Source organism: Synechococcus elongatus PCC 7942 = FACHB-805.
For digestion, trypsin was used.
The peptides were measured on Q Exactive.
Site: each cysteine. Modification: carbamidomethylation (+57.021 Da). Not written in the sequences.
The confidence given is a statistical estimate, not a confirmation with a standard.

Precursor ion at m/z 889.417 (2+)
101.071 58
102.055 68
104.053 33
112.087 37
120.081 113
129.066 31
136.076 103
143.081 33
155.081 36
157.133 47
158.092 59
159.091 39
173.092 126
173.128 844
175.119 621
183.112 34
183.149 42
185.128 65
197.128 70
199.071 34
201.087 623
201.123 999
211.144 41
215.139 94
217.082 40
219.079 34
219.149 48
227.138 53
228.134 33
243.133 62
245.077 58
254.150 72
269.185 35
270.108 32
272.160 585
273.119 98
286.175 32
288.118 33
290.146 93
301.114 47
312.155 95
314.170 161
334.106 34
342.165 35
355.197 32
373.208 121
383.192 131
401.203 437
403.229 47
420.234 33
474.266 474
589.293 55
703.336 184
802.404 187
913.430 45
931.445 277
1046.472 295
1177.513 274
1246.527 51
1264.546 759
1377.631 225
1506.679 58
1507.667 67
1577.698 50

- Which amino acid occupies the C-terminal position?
  Arginine, written R.

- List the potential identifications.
  SLAEISMDEVNDAIDR, near certain, 99%

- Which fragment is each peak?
  175.119: y1
290.146: y2
403.229: y3
474.266: y4
589.293: y5
703.336: y6
802.404: y7
931.445: y8
1046.472: y9
1177.513: y10
1264.546: y11
1377.631: y12
1506.679: y13
1577.698: y14
201.123: b2
272.160: b3
401.203: b4
158.092: y1-17
273.119: y2-17
913.430: y8-18
1246.527: y11-18
183.112: b2-18
254.150: b3-18
383.192: b4-18
173.128: a2
373.208: a4
157.133: internal-LA-28
173.092: internal-AE-28
185.128: internal-LA
201.087: internal-AE
215.139: internal-EI-28
217.082: internal-DE-28
219.079: internal-SM
243.133: internal-EI
245.077: internal-DE
301.114: internal-NDA
314.170: internal-LAE
334.106: internal-SMD
102.055: immonium E
104.053: immonium M
112.087: immonium R-17